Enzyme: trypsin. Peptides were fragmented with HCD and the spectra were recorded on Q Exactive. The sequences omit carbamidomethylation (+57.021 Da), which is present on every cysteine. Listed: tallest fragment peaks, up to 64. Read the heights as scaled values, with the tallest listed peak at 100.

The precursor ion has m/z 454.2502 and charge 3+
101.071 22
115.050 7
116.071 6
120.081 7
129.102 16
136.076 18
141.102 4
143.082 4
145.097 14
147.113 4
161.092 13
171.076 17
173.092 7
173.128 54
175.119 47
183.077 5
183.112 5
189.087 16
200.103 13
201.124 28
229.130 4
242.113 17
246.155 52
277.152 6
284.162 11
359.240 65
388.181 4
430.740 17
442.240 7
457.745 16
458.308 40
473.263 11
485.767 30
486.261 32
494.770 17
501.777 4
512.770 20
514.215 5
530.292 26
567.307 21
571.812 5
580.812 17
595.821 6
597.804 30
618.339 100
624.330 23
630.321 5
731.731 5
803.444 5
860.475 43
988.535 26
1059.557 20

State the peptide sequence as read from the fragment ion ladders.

Precursor (3+) at m/z 454.2502: neutral mass 1359.729 Da.

Reading from the C-terminal end, the y series starts at water plus a proton (19.018):
y1 175.119: +156.101 = R
y2 246.155: +71.036 = A
y3 359.240: +113.085 = L/I
y4 458.308: +99.068 = V
y5 618.339: +160.031 = C(+57.02)
y? 860.475: +242.136 = a gap that may be E + L/I, or K + N (this step gives no order)
y? 988.535: +128.060 = Q
Step from the final y ion to the whole peptide (MH+): 372.20 = a gap, left open

Putting the steps together: (372.20 Da)Q(242.136 Da)CVLAR. This is not a full sequence. Leu and Ile weigh the same, so both are written L.

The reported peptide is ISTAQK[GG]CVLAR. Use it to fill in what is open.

ISTA accounts for the 372.20 gap (calc. 372.201).
K[GG] accounts for the 242.136 gap (calc. 242.138).
The peptide's calculated mass is 1359.729 Da.

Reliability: secure
Peak labels: y1 +R (175.119); y2 +A (246.155); y3 +L (359.240); y4 +V (458.308); y5 +C (618.339); y6 +K[GG] (860.475); y6++ (430.740); y7 +Q (988.535); y7++ (494.770); y8++ +A (530.292); y9++ +T (580.812); y10++ +S (624.330); b2 +IS (201.124); y2-NH3 (229.130); y7-NH3++ (486.261); y9-H2O++ (571.812); b2-H2O (183.112); b3-H2O (284.162); a2 (173.128); internal-TA-CO (145.097); internal-ST-CO (161.092); internal-ST-H2O (171.076); internal-TA (173.092); internal-ST (189.087); internal-AQ (200.103); internal-STAQ (388.181); internal-AQK[GG] (442.240); imm Q (101.071)